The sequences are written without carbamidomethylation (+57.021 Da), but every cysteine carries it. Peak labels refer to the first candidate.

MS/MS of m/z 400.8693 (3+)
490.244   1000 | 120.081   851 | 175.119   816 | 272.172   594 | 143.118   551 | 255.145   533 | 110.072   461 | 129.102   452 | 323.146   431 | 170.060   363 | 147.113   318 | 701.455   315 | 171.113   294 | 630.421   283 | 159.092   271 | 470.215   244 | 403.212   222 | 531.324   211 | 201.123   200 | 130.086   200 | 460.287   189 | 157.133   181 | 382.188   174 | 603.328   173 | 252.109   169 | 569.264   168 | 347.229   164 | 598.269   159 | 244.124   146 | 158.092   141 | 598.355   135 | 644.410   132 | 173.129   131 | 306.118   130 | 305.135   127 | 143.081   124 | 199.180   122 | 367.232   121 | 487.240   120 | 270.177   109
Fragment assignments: H immonium = 110.072, F immonium = 120.081, a2 = 158.092, int. IS-CO = 173.129, y1 = 175.119, int. IS = 201.123, int. NH = 252.109, y2-NH3 = 255.145, y2 = 272.172, b3-H2O = 305.135, b3-NH3 = 306.118, b3 = 323.146, y3 = 403.212, b4 = 470.215, y4 = 490.244, b5 = 598.269, y5 = 603.328
Match: ANHFQISMPR
Probability correct: 0.99
Modifications: none
Matched intensity: 55%
Bond coverage: 7 of 9
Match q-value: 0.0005
Observed mass: 1199.586 Da
Order taken from the database: A1-H3

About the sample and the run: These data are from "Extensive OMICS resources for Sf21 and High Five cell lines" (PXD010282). Species in the dataset: Spodoptera frugiperda and Trichoplusia ni. Sample conditions: strain: Sf21; material: cells; extract: tryptic peptides, high pH reversed-phase prefractionated; method: MaxQuant Andromeda peak list, HCD FTMS. Enzymatic digestion was performed using trypsin. Where isotope peaks gave a fragment's charge, it was converted to its singly charged m/z.